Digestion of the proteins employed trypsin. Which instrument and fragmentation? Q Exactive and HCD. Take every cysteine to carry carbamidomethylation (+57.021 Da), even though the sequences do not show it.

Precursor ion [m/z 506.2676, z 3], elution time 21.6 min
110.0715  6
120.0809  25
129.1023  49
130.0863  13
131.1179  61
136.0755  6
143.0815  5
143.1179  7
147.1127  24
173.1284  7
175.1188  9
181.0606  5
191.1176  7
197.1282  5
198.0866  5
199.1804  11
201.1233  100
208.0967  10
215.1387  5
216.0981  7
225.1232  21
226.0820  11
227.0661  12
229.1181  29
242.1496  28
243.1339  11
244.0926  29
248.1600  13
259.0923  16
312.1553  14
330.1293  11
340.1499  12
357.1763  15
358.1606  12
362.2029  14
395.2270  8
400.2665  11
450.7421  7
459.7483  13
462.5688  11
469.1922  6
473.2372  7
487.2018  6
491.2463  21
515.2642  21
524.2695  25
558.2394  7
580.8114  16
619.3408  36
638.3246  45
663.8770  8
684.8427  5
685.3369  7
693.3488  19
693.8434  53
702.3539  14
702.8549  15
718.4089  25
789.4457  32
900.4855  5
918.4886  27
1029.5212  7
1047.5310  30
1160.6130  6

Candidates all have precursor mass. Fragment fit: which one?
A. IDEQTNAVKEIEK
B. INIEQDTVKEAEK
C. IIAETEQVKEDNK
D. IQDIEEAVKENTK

(D)
Matched b and y ion counts: 4 for A, 4 for B, 2 for C and 18 for D.

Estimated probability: 0.99
Peak assignments:
- 147.1127: y1+
- 248.1600: y2+
- 362.2029: y3+
- 491.2463: y4+
- 619.3408: y5+
- 718.4089: y6+
- 789.4457: y7+
- 395.2270: y7++
- 918.4886: y8+
- 459.7483: y8++
- 1047.5310: y9+
- 524.2695: y9++
- 1160.6130: y10+
- 580.8114: y10++
- 638.3246: y11++
- 702.3539: y12++
- 242.1496: b2+
- 357.1763: b3+
- 129.1023: y1-H2O+
- 130.0863: y1-NH3+
- 473.2372: y4-H2O+
- 900.4855: y8-H2O+
- 450.7421: y8-H2O++
- 1029.5212: y9-H2O+
- 515.2642: y9-H2O++
- 693.3488: y12-H2O++
- 693.8434: y12-NH3++
- 225.1232: b2-NH3+
- 340.1499: b3-NH3+
- 198.0866: int(NT-H2O)
- 201.1233: int(DI-CO)
- 215.1387: int(IE-CO)
- 216.0981: int(NT)
- 229.1181: int(DI)
- 243.1339: int(IE)
- 244.0926: int(QD)
- 259.0923: int(EE)
- 330.1293: int(EEA)
- 358.1606: int(DIE)
- 487.2018: int(DIEE)
- 702.8549: y12++ 13C